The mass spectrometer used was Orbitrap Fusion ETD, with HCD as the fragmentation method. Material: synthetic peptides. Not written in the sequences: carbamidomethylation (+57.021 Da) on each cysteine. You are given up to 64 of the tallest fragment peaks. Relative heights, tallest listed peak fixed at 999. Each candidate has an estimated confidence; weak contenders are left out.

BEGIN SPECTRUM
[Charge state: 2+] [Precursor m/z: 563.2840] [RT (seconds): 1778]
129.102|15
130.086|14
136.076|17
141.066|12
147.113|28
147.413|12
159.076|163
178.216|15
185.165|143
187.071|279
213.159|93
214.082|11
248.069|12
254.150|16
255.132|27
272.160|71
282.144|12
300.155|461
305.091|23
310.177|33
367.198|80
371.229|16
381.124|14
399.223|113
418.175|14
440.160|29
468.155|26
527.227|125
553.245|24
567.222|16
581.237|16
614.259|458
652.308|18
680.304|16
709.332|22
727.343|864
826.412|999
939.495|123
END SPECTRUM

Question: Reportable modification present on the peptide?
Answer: No, none.

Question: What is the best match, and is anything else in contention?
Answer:
- DAIVISCGYK: 99%

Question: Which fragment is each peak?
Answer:
* 147.113 = y1+
* 310.177 = y2+
* 367.198 = y3+
* 527.227 = y4+
* 614.259 = y5+
* 727.343 = y6+
* 826.412 = y7+
* 939.495 = y8+
* 187.071 = b2+
* 300.155 = b3+
* 399.223 = b4+
* 129.102 = y1-H2O+
* 130.086 = y1-NH3+
* 709.332 = y6-H2O+
* 282.144 = b3-H2O+
* 159.076 = a2+
* 272.160 = a3+
* 371.229 = a4+
* 185.165 = internal-IV-CO
* 213.159 = internal-IV
* 248.069 = internal-SC
* 305.091 = internal-SCG
* 381.124 = internal-CGY
* 418.175 = internal-ISCG
* 468.155 = internal-SCGY
* 136.076 = immonium Y

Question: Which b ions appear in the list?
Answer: b2, b3 and b4.

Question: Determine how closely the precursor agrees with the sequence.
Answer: Computed m/z 563.2841, giving -0.1 ppm error.

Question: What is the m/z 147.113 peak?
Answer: It is y1+ at m/z 147.113: the last residue (K), charge 1+.

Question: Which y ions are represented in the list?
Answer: y1, y2, y3, y4, y5, y6, y7 and y8.